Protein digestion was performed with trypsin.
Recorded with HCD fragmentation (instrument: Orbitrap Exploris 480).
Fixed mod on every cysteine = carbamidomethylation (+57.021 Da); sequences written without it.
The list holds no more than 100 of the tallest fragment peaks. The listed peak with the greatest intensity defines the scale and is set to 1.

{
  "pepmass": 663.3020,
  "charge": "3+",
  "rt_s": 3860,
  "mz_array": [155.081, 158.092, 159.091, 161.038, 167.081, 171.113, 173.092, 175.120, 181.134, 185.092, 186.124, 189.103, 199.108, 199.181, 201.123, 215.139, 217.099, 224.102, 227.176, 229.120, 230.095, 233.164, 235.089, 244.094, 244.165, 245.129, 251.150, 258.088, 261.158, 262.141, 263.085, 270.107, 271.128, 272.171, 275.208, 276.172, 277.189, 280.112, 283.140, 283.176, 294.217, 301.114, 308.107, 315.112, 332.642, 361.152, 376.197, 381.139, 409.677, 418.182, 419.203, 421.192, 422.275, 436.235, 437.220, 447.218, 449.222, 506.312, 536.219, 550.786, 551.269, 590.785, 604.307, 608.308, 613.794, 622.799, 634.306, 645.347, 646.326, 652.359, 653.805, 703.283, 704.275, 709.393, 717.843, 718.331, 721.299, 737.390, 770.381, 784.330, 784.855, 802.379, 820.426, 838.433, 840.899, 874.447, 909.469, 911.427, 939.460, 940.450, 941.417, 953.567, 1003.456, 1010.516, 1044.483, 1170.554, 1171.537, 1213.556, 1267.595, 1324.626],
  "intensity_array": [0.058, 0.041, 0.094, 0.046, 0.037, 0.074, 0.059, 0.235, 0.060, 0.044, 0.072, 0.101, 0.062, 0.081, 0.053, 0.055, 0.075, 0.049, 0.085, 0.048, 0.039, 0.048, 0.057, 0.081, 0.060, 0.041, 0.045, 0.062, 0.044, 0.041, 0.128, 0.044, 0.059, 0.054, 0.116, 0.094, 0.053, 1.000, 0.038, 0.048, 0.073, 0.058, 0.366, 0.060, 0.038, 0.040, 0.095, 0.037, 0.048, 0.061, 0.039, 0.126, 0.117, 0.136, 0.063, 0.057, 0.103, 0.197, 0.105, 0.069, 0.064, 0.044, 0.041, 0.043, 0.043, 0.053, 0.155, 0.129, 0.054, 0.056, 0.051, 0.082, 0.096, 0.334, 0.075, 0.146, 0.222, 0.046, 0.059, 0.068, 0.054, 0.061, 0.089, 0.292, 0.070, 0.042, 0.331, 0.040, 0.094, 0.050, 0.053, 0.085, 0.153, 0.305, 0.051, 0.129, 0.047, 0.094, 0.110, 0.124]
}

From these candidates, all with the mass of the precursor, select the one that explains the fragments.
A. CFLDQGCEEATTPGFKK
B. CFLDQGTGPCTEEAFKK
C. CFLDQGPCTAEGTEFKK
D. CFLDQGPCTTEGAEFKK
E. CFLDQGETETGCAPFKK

Option C, CFLDQGPCTAEGTEFKK. Count the b and y ions that match: 10 for A, 11 for B, 16 for C, 13 for D and 10 for E.

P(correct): 99%
Assigned peaks:
- internal GP, 155.08
- internal TA, 173.09
- internal LD-CO, 201.12
- internal LD, 229.12
- internal FL-CO, 233.16
- internal DQ, 244.09
- internal FL, 261.16
- y2, 275.21
- internal FK, 276.17
- a2, 280.11
- internal QGP, 283.14
- internal DQG, 301.11
- b2, 308.11
- internal GPC, 315.11
- b3, 421.19
- y3, 422.28
- b4, 536.22
- y11++, 634.31
- y5, 652.36
- y12-H2O++, 653.81
- b6-H2O, 703.28
- b6-NH3, 704.28
- y6, 709.39
- y13-H2O++, 717.84
- y13-NH3++, 718.33
- b6, 721.30
- y7-H2O, 820.43
- y7, 838.43
- y15++, 840.90
- y8, 909.47
- y9, 1010.52
- y10, 1170.55
- y11, 1267.60
- y12, 1324.63